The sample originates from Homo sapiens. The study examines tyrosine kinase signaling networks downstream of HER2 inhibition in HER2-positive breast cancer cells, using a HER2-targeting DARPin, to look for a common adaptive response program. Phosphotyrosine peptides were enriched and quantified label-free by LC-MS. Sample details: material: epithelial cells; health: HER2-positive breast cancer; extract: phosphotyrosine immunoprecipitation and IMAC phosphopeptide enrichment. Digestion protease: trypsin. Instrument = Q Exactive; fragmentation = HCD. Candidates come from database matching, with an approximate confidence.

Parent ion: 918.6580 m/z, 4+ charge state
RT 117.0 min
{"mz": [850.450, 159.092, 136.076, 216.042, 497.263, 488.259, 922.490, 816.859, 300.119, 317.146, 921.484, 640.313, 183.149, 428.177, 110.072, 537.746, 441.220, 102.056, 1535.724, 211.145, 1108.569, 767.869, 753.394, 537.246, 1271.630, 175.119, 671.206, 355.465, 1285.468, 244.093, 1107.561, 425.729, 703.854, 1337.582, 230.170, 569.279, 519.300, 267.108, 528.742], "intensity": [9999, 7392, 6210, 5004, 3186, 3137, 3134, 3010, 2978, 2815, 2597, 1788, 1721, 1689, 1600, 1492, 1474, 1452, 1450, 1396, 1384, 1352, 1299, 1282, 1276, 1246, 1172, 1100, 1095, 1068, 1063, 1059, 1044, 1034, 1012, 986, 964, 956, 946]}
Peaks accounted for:
  175.119 y1
  441.220 y3
  569.279 y4
  640.313 y5
  753.394 y6
  850.450 y7
  425.729 y7^2+
  921.484 y8
  1107.561 y9
  537.246 b6^2+
  816.859 b11^2+
  488.259 b6-H3PO4^2+
  767.869 b11-H3PO4^2+
  183.149 int PL-CO
  211.145 int PL
  244.093 int DQ
  267.108 int HE
  300.119 int PSD
  428.177 int PSDQ
  671.206 int PSDQY(ph)
  102.056 imm. E
  110.072 imm. H
  136.076 imm. Y
  159.092 imm. W
  216.042 imm. Y(ph)
  230.170 intact tag
  537.746 b6^2+ isotope
  1108.569 y9 isotope
Proposed peptide: (tmt)-LRS(ph)YEDMIGEEVPSDQY(ph)YWAPLAQHER - 40%; (tmt)-LRS(ph)YEDMIGEEVPSDQYY(ph)WAPLAQHER - 30%; (tmt)-LRS(ph)YEDMIGEEVPS(ph)DQYYWAPLAQHER - 15%
Protein: Catenin delta-1 (CTNND1, O60716); Organism: Homo sapiens; Observed mass: 3670.603 Da